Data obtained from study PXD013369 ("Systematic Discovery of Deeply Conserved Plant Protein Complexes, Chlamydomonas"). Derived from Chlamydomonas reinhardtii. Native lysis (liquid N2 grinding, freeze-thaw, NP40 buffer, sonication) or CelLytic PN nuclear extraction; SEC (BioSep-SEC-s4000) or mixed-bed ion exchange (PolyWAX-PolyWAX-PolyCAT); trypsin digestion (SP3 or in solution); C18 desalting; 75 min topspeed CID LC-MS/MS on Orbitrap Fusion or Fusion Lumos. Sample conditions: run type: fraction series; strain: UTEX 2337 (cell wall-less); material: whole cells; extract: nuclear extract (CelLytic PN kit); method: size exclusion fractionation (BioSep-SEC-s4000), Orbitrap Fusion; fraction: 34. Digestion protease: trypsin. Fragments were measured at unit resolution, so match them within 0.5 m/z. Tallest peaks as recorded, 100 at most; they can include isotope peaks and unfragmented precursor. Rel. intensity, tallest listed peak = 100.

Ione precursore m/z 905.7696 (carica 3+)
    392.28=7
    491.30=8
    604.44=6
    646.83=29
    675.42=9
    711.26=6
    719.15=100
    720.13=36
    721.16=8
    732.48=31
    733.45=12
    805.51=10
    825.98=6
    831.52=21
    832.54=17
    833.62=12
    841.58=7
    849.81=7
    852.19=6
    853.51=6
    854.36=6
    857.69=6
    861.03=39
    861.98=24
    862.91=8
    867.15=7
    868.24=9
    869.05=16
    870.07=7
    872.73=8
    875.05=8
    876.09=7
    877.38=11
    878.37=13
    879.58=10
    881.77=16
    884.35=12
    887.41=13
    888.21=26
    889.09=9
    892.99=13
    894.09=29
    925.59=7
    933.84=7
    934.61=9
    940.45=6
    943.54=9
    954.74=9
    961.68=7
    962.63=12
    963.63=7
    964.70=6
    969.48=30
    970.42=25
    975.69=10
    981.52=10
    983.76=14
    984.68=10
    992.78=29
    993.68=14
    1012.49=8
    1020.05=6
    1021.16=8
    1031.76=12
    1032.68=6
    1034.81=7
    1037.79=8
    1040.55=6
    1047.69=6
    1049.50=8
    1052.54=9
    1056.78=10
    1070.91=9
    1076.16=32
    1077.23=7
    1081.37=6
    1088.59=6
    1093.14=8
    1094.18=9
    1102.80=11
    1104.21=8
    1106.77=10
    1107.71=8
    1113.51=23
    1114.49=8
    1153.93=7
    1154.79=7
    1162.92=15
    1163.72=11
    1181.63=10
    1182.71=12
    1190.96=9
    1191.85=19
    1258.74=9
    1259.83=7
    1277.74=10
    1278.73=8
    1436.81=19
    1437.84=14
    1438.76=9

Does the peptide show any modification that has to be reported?
Nope.

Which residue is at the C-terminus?
It is lysine (K).

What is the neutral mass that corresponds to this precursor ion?
A neutral mass of 2714.287 Da follows from (m/z − 1.00728) × 3.

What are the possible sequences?
- DAVTHLTDAQEWAGNGSMVGAIVGSTK (prob. 99%)

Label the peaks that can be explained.
392.28 = y4, 491.30 = y5, 604.44 = y6, 675.42 = y7, 732.48 = y8, 831.52 = y9, 962.63 = y10, 1049.50 = y11, 1106.77 = y12, 1277.74 = y14, 853.51 = b8, 1052.54 = b10, 1181.63 = b11, 805.51 = b15(2+), 877.38 = b17(2+), 992.78 = b19(2+), 1021.16 = b20(2+), 1056.78 = b21(2+), 1113.51 = b22(2+), 1162.92 = b23(2+), 1190.96 = b24(2+), 1088.59 = y12-18, 1104.21 = b22-18(2+), 733.45 = y8 M+1, 963.63 = y10 M+1, 1107.71 = y12 M+1, 1278.73 = y14 M+1

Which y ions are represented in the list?
y4, y5, y6, y7, y8, y9, y10, y11, y12 and y14.